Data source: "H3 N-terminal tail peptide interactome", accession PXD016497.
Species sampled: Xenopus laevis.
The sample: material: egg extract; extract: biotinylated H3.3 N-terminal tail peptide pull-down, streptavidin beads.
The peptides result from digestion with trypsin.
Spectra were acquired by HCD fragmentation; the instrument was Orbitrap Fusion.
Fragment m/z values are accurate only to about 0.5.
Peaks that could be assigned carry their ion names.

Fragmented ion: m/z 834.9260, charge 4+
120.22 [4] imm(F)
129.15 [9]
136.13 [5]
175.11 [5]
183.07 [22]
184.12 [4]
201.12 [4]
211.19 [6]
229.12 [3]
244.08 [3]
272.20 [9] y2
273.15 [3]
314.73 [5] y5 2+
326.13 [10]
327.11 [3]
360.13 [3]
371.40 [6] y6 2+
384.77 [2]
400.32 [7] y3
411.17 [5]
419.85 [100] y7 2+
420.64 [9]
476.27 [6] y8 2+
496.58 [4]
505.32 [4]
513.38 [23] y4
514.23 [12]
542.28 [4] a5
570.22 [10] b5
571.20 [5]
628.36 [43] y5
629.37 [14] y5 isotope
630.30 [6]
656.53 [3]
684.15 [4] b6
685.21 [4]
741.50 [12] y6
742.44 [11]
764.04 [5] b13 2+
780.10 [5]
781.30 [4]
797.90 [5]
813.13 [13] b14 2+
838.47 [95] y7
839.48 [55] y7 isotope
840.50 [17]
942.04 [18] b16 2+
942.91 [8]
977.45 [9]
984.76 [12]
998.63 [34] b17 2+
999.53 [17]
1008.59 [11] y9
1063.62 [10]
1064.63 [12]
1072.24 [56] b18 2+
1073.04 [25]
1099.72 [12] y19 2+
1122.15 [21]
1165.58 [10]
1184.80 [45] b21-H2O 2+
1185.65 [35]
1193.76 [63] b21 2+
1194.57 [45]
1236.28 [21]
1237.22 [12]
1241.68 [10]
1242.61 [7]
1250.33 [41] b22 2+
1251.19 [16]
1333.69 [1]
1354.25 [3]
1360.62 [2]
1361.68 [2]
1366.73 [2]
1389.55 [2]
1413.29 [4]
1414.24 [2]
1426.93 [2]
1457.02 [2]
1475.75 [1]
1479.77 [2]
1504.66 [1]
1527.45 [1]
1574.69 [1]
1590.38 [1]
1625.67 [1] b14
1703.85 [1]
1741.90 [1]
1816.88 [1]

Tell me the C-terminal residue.
Arginine (R).

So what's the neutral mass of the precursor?
3335.675 Da [(m/z − 1.00728) × 4].

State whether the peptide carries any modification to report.
No, none to report.

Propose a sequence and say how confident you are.
SDTEHNNNNIEEEVRTLFVSGLPIDIKPR (99%)

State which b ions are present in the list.
b5, b6, b13, b14, b16, b17, b18, b21 and b22.